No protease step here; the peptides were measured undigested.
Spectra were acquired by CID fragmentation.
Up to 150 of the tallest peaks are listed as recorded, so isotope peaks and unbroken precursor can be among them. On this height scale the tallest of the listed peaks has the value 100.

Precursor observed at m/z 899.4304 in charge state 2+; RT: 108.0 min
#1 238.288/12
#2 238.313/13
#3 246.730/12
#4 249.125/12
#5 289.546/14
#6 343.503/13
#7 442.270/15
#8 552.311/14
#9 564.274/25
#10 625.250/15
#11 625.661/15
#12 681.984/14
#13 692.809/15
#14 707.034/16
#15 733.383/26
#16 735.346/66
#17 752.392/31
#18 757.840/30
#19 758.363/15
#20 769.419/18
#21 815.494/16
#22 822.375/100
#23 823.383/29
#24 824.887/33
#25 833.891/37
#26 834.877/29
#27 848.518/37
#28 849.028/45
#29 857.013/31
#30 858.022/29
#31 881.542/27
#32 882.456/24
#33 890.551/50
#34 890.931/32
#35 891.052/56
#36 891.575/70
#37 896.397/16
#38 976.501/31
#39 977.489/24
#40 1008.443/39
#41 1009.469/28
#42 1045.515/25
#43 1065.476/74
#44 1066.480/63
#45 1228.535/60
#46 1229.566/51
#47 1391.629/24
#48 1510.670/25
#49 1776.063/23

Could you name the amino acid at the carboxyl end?
L/I = leucine or isoleucine.

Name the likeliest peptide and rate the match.
1. ALVASQYGWSGNM(ox)ERI, 99%

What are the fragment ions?
b5+ = 442.270, b6-H2O+ = 552.311, y4+ = 564.274, b7+ = 733.383, y6+ = 735.346, y13++ = 757.840, y7+ = 822.375, y7+ isotope = 823.383, b15-H2O++ = 824.887, b15++ = 833.891, p-NH3++ = 890.931, b9+ = 976.501, y8+ = 1008.443, b10-H2O+ = 1045.515, y9+ = 1065.476, y9+ isotope = 1066.480, y10+ = 1228.535, b14+ = 1510.670

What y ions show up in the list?
y4, y6, y7, y8, y9, y10 and y13.

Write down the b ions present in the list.
b5, b7, b9, b14 and b15.

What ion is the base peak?
m/z 822.375 is due to y7+, that is, the last 7 residues (SGNMERI), charge 1+.